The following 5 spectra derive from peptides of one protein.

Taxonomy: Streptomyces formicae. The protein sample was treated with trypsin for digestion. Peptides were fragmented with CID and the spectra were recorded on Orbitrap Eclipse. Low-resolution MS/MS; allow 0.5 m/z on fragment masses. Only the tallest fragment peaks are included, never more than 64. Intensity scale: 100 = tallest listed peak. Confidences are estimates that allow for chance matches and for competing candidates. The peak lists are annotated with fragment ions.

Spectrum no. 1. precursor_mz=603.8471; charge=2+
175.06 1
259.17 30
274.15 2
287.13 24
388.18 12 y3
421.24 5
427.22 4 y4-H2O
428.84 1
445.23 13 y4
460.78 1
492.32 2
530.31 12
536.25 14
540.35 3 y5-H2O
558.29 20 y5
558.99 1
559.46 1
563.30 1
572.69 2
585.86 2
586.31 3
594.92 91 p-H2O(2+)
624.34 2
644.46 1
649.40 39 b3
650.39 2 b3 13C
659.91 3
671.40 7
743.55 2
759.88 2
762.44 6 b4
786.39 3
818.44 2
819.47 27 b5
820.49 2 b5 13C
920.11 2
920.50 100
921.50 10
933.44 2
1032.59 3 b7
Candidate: (+304.21)-DTQLGGRR [95%]

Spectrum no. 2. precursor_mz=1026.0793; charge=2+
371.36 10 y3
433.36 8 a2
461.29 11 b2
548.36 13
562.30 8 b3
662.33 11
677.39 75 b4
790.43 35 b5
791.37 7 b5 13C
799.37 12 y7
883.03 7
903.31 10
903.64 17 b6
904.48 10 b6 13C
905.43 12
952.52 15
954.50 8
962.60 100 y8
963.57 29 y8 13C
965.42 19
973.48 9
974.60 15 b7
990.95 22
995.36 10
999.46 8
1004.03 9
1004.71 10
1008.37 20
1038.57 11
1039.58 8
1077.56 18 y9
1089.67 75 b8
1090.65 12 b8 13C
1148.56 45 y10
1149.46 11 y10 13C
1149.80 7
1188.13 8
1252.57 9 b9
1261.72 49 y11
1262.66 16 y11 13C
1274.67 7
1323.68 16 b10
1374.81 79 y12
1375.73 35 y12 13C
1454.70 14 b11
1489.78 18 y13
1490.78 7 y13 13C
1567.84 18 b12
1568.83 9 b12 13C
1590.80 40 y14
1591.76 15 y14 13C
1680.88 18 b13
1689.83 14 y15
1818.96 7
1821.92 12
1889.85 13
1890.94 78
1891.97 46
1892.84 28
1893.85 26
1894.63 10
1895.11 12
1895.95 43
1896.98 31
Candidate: (+304.21)-GVTDIIADYAMLLPVR [99%]

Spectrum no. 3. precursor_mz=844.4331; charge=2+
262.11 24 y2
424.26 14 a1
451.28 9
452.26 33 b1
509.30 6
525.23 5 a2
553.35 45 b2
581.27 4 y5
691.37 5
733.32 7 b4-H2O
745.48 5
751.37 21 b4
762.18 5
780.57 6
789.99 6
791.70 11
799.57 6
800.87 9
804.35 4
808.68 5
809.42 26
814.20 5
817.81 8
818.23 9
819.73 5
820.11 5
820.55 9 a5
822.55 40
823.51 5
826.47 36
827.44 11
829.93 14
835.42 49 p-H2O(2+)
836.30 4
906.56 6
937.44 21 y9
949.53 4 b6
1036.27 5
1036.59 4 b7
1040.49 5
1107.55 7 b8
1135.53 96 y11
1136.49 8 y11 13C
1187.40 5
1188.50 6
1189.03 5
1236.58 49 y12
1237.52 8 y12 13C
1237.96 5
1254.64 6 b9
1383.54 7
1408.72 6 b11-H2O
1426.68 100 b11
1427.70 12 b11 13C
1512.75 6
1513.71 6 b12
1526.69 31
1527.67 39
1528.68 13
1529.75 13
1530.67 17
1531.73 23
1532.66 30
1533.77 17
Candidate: (+304.21)-FTPTPTSAFGDSR [99%]

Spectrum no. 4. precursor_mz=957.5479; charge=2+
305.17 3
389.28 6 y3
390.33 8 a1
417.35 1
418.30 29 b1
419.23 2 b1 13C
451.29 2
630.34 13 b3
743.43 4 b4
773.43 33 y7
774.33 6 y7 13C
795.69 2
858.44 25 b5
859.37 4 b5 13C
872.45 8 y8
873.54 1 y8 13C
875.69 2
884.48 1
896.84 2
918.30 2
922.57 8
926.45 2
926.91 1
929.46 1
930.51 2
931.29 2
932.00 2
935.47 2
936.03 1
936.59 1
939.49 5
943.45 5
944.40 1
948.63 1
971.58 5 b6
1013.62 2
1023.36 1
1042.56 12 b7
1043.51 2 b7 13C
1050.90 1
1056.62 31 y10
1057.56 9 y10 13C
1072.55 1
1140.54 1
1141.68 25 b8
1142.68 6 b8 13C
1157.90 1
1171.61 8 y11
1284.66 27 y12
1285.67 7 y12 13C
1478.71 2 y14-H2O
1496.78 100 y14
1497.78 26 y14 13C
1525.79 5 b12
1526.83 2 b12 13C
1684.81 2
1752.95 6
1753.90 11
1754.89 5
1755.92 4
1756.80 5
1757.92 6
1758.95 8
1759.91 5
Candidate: (+304.21)-LPDLDLAVPATDLTR [99%]

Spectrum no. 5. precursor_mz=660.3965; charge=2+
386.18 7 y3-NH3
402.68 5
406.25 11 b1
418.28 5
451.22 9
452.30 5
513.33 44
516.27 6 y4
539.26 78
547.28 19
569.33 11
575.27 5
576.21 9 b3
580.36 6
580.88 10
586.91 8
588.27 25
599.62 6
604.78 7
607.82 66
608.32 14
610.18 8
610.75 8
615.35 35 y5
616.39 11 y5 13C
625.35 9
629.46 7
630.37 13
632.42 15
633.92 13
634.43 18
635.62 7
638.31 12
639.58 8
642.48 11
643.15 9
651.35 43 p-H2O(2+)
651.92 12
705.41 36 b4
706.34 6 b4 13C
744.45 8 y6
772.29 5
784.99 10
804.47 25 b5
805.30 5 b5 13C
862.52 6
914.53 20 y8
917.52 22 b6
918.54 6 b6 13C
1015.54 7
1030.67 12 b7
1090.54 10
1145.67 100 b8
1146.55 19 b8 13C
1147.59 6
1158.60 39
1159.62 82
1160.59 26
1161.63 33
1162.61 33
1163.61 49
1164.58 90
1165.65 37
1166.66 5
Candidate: (+304.21)-TGIEVLLDR [99%]

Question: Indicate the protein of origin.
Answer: Putative cytochrome P450 (KY5_3595, A0A291QAW5).

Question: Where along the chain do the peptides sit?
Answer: GVTDIIADYAMLLPVR (145-160), DTQLGGRR (305-312), TGIEVLLDR (370-378), LPDLDLAVPATDLTR (379-393), FTPTPTSAFGDSR (409-421).

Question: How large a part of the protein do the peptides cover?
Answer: 14% coverage, from 61 of 421 residues.